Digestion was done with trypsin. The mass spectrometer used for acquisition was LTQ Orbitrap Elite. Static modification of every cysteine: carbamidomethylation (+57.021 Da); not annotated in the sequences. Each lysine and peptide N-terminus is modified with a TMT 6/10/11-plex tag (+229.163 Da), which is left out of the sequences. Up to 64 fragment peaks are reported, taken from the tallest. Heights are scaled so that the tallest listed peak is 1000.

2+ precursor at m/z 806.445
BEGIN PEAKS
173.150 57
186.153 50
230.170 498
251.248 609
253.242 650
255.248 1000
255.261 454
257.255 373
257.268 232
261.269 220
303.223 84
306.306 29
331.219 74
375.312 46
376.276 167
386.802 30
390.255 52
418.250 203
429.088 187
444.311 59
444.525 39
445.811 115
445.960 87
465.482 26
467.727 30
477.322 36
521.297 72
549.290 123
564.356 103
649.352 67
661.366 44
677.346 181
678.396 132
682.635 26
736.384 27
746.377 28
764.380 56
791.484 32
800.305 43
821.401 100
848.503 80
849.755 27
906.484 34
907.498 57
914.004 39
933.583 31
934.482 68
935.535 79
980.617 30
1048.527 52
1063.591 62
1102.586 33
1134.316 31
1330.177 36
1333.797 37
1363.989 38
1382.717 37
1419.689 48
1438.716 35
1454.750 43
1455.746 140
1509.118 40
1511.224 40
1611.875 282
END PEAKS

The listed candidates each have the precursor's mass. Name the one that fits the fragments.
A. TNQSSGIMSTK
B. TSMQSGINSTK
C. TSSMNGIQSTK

(B)
How many b and y ions does each candidate match? 5 for A, 16 for B and 6 for C.

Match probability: 99%
Peak identities:
230.170,tag ion
303.223,a1
331.219,b1
376.276,y1
390.255,a2
418.250,b2
477.322,y2
521.297,a3
549.290,b3
564.356,y3
649.352,a4
661.366,y4-NH3
677.346,b4
678.396,y4
736.384,a5
746.377,b5-H2O
764.380,b5
791.484,y5
821.401,b6
848.503,y6
906.484,a7
934.482,b7
935.535,y7
1048.527,b8
1063.591,y8
1611.875,precursor